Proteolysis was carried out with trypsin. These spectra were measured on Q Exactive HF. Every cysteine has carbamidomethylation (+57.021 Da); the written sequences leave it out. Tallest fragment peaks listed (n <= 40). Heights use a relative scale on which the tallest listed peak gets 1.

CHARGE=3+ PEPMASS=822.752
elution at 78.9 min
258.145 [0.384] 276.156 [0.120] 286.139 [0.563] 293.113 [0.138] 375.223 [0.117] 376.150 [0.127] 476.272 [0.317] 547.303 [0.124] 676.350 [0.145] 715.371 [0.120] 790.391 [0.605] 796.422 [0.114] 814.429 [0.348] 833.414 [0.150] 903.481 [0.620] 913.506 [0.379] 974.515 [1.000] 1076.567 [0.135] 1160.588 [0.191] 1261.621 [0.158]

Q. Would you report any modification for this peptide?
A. Negative.

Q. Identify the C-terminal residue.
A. K, that is, lysine.

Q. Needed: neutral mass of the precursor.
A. In daltons, 2465.234, from (m/z − 1.00728) × 3.

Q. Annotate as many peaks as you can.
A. 276.156 = y2 +EK; 375.223 = y3 +V; 476.272 = y4 +T; 547.303 = y5 +A; 676.350 = y6 +E; 790.391 = y7 +N; 903.481 = y8 +L; 974.515 = y9 +A; 1160.588 = y10 +W; 1261.621 = y11 +T; 715.371 = b7; 814.429 = b8 +V; 913.506 = b9 +V; 1076.567 = b10 +Y; 258.145 = y2-H2O; 796.422 = b8-H2O; 293.113 = int(YE)

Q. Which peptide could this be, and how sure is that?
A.
* VKDVDGTVVYETWALNEATVEK 0.99

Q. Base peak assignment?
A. What appears at m/z 974.515 is y9, namely the last 9 residues (ALNEATVEK), charge 1+.

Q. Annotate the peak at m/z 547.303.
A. At m/z 547.303: y5, corresponding to the last 5 residues (ATVEK), charge 1+.